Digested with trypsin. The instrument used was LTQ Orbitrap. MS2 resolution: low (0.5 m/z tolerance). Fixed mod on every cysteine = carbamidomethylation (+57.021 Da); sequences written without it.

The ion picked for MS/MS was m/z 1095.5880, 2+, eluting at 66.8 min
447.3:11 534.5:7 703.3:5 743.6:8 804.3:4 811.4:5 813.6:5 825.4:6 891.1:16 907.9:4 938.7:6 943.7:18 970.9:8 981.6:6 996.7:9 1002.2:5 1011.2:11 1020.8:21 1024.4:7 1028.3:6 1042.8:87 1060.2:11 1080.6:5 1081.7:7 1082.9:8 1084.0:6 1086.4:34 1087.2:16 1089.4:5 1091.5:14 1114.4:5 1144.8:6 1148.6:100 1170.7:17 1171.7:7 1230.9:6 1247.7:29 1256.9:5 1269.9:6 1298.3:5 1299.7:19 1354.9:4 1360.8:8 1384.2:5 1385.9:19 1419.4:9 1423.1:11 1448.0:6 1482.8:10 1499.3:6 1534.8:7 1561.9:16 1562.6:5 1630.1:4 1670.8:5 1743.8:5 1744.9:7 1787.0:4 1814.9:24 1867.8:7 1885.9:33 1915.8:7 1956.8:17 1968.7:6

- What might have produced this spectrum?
  VVLGFLNSLVGAESDELAAASK [0.99]

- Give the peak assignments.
    447.3 y5
  743.6 b7
  804.3 y8
  813.6 b8-NH3
  943.7 b9
  996.7 y20²⁺
  1042.8 b10
  1081.7 b11-H2O
  1086.4 parent-H2O²⁺
  1091.5 y11
  1148.6 y12
  1170.7 b12
  1171.7 b12 13C
  1247.7 y13
  1299.7 b13
  1360.8 y14
  1561.9 y16
  1743.8 b17
  1744.9 b17 13C
  1787.0 a18
  1814.9 b18
  1885.9 b19
  1956.8 b20

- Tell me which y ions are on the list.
  y5, y8, y11, y12, y13, y14, y16 and y20.